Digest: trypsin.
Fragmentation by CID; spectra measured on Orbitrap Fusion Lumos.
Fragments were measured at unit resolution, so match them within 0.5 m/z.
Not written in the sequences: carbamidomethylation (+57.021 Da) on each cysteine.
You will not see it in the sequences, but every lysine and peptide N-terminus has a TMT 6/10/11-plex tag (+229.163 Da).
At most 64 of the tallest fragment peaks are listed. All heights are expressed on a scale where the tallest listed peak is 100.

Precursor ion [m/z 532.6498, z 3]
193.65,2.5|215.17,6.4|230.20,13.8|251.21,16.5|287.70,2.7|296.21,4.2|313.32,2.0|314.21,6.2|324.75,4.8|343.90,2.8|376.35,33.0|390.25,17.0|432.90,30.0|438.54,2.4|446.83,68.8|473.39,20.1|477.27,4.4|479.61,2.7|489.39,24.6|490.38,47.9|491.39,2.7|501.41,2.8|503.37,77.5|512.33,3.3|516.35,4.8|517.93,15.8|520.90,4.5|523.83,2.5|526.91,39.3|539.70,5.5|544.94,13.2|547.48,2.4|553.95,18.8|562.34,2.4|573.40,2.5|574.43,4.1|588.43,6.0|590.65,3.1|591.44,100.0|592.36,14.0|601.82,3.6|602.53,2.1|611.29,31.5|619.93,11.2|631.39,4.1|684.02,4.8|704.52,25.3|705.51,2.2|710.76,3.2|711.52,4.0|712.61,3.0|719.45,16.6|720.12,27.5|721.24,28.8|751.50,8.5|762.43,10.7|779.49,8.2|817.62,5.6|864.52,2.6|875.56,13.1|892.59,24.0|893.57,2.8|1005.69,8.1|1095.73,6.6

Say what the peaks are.
y3 591.44; b6²⁺ 503.37; b5²⁺ 446.83; y2 490.38; prec-H2O³⁺ 526.91; y1 376.35; b8²⁺ 611.29; y4 704.52; b5 892.59; a2 or y2-NH3 473.39; b7²⁺ 553.95; b4²⁺ 390.25; b2²⁺ 251.21; y3+i 592.36; b7-H2O²⁺ 544.94; b5-NH3 875.56; b4-NH3 762.43; b4 779.49; b6 1005.69; y7 1095.73; y5 817.62; b3²⁺ 324.75; y3²⁺ 296.21; y3-NH3 574.43; b3-NH3 631.39; b5+i 893.57; b2 501.41; y2+i 491.39; y3-H2O 573.40; y4+i 705.51

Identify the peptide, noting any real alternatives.
RDFMLITNK [confident, 99%]

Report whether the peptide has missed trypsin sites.
1 left uncut: after R1.